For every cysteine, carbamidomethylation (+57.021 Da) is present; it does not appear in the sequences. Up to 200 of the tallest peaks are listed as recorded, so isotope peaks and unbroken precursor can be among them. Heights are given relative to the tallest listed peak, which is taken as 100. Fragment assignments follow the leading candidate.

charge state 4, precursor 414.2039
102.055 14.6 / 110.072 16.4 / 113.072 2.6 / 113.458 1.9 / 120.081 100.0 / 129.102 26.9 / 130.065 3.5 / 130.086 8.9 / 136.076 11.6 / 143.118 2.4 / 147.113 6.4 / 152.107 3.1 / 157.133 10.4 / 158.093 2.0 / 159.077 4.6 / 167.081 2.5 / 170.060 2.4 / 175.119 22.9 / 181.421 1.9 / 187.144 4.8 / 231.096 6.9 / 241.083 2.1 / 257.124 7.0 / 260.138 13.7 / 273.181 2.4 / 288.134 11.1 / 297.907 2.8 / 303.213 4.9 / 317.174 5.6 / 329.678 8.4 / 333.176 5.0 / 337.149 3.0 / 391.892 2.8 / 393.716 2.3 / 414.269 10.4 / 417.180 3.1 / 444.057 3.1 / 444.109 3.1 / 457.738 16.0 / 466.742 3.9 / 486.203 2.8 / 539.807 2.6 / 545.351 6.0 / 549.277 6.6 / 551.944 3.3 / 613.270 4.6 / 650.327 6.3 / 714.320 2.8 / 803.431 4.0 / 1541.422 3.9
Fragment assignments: 102.06 imm E | 120.08 imm F | 158.09 y1-NH3+ | 159.08 int(SA) | 175.12 y1+ | 260.14 a2+ | 273.18 y4++ | 288.13 b2+ | 303.21 y2+ | 417.18 b3+ | 457.74 y7-H2O++ | 466.74 y7++ | 486.20 b4-H2O+ | 545.35 y4+ | 803.43 y6+
Proposed peptide: TWESAFEEENKKR (prob. 99%)
Elemental formula: C72H108N20O25 | Precursor error: +4.3 ppm | Intensity explained: 52% | Bonds covered: 7 of 12 | Protein match: DUF2715 domain-containing protein (FUT82_09755, A0A0B7GY70) | Position in protein: 96-108 | Precursor neutral mass: 1652.786 Da | Order not shown by the fragments: T1-W2, S4-F6, N10-K11

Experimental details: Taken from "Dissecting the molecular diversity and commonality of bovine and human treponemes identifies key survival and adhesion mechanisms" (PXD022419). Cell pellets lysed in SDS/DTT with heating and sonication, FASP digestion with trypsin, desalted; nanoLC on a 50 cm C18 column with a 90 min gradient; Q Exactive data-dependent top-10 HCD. Experimental condition: material: cell pellet. The digesting enzyme was trypsin. Recorded on Q Exactive.